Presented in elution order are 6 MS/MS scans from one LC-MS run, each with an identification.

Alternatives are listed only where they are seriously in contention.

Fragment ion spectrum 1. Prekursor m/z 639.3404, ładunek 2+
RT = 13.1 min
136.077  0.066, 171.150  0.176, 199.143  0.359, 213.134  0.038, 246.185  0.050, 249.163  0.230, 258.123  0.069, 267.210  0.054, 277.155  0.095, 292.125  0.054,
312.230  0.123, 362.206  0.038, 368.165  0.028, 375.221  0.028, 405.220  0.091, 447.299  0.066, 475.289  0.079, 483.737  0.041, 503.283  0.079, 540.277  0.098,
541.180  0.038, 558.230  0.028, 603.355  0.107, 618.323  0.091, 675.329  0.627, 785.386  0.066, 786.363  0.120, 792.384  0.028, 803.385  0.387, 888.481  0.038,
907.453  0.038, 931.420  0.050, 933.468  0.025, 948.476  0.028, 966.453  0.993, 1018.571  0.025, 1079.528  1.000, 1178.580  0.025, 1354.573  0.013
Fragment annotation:
* 246.19 = y2
* 375.22 = y3
* 503.28 = y4
* 675.33 = y6
* 803.39 = y7
* 966.45 = y8
* 483.74 = y8²⁺
* 1079.53 = y9
* 540.28 = y9²⁺
* 199.14 = b2
* 312.23 = b3
* 475.29 = b4
* 603.36 = b5
* 785.39 = y7-H2O
* 786.36 = y7-NH3
* 171.15 = a2
* 447.30 = a4
* 277.16 = int(IY)
* 136.08 = imm Y
Best match: VVIYQGDQEVK
Probability: 99%
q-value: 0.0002

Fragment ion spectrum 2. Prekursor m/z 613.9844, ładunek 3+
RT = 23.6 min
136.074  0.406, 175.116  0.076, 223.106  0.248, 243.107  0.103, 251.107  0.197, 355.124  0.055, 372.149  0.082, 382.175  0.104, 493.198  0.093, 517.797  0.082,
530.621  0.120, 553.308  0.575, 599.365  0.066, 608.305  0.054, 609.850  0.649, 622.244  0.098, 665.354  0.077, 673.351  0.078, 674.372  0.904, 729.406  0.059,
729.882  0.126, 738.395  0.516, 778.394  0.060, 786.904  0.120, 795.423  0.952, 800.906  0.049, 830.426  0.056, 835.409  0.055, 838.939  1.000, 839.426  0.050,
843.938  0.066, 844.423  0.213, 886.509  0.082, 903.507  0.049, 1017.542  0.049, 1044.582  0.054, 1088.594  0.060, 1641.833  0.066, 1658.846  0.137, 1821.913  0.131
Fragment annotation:
* 175.12 = y1
* 517.80 = y9²⁺
* 553.31 = y10²⁺
* 609.85 = y11²⁺
* 674.37 = y12²⁺
* 738.40 = y13²⁺
* 795.42 = y14²⁺
* 838.94 = y15²⁺
* 251.11 = b2
* 493.20 = b4
* 622.24 = b5
* 599.37 = y5-NH3
* 886.51 = y8-NH3
* 1017.54 = y9-NH3
* 1088.59 = y10-NH3
* 729.41 = y13-H2O²⁺
* 729.88 = y13-NH3²⁺
* 786.90 = y14-NH3²⁺
* 1658.85 = y15-H2O
* 830.43 = y15-NH3²⁺
* 223.11 = a2
* 608.31 = precursor-NH3³⁺
* 243.11 = int(NQ)
* 372.15 = int(NQE)
* 136.07 = imm Y
Best match: YSNQEIAMSTVTALRR
Probability: 99%
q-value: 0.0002

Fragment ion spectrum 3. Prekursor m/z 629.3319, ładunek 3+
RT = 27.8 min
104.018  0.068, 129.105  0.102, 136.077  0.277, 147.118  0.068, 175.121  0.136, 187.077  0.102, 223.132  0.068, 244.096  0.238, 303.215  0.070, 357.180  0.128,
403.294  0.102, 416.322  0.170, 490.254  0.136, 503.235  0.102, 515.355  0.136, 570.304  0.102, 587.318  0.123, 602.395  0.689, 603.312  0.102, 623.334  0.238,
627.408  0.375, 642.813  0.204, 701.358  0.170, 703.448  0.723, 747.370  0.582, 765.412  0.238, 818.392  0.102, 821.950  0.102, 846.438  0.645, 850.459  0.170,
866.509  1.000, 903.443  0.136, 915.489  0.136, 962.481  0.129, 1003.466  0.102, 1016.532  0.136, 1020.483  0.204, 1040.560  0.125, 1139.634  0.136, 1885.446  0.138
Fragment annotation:
* 175.12 = y1
* 303.22 = y2
* 602.40 = y5
* 703.45 = y6
* 866.51 = y7
* 1040.56 = y8
* 1139.63 = y9
* 570.30 = y9²⁺
* 701.36 = y11²⁺
* 765.41 = y12²⁺
* 821.95 = y13²⁺
* 850.46 = y14²⁺
* 244.10 = b3
* 357.18 = b4
* 747.37 = b7
* 846.44 = b8
* 1020.48 = b9
* 1003.47 = b9-NH3
* 623.33 = precursor-H2O³⁺
* 136.08 = imm Y
Best match: DAGLKFDVC(pam)YTSVLKR
Probability: 99%
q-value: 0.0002

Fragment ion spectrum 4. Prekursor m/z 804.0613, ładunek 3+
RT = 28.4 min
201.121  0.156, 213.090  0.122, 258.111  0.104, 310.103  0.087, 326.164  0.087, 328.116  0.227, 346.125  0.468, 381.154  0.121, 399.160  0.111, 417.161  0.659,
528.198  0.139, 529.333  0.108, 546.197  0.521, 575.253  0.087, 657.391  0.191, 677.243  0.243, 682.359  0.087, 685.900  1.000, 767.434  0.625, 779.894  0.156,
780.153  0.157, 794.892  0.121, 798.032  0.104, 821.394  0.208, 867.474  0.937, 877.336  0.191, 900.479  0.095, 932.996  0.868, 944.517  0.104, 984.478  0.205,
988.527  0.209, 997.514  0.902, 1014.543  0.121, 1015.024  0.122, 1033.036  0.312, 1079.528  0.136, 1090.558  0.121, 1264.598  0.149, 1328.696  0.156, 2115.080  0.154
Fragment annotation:
* 657.39 = y11²⁺
* 685.90 = y12²⁺
* 767.43 = y13²⁺
* 867.47 = y15²⁺
* 933.00 = y16²⁺
* 997.51 = y17²⁺
* 1033.04 = y18²⁺
* 1090.56 = y19²⁺
* 346.13 = b3
* 417.16 = b4
* 677.24 = b6
* 877.34 = b8
* 213.09 = b2-H2O
* 328.12 = b3-H2O
* 528.20 = b5-H2O
Best match: (ac)-STDAEMEAYGPAAIYLRKPER
Probability: 90%
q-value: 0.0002

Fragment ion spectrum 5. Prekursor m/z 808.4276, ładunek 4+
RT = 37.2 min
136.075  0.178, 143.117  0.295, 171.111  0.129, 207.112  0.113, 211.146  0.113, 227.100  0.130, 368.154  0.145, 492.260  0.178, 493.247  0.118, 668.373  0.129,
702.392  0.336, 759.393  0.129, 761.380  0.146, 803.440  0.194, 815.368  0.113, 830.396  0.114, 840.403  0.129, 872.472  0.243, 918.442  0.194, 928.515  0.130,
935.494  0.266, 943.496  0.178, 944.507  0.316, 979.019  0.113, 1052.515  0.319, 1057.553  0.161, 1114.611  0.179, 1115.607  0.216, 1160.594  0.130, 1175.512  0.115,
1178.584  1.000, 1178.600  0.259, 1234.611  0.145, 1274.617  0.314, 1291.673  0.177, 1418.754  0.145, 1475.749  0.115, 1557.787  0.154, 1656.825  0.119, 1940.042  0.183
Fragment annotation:
* 492.26 = y4
* 702.39 = y6
* 803.44 = y7
* 1178.58 = y10
* 1291.67 = y11
* 1115.61 = y20²⁺
* 368.15 = b3
* 1557.79 = b14
* 1656.83 = b15
* 1940.04 = b18
* 1418.75 = b26²⁺
* 1160.59 = y10-H2O
* 1274.62 = y11-NH3
* 943.50 = y17-NH3²⁺
* 211.15 = int(LP)
* 136.08 = imm Y
Best match: TEHHPDGVKLVDTQVVLALPYDTPIPGYR
Probability: 90%
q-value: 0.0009

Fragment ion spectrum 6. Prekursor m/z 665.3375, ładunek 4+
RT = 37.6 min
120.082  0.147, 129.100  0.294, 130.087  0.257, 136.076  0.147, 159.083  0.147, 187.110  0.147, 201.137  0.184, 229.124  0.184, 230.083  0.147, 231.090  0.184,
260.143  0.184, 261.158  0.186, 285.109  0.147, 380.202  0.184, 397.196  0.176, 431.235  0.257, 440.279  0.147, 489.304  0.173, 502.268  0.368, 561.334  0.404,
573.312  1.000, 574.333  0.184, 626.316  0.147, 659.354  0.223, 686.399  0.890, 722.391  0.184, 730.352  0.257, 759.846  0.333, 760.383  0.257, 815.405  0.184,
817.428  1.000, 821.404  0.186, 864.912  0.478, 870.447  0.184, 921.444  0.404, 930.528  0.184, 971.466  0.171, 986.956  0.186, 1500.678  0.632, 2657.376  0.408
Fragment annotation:
* 431.24 = y4
* 502.27 = y5
* 573.31 = y6
* 686.40 = y7
* 817.43 = y8
* 930.53 = y9
* 759.85 = b14²⁺
* 864.91 = b16²⁺
* 921.44 = b17²⁺
* 986.96 = b18²⁺
* 971.47 = b9-NH3
* 1500.68 = b14-H2O
Best match: QC(pam)GHHIGALSVNDDPLIMLAANAAR
Probability: 90%
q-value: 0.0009

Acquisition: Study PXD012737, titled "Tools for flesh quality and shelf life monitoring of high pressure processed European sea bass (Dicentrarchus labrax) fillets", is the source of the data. Sample origin: Dicentrarchus labrax. Sample conditions: run type: pooled QC. Digest: trypsin. The measurements were made on TripleTOF 5600.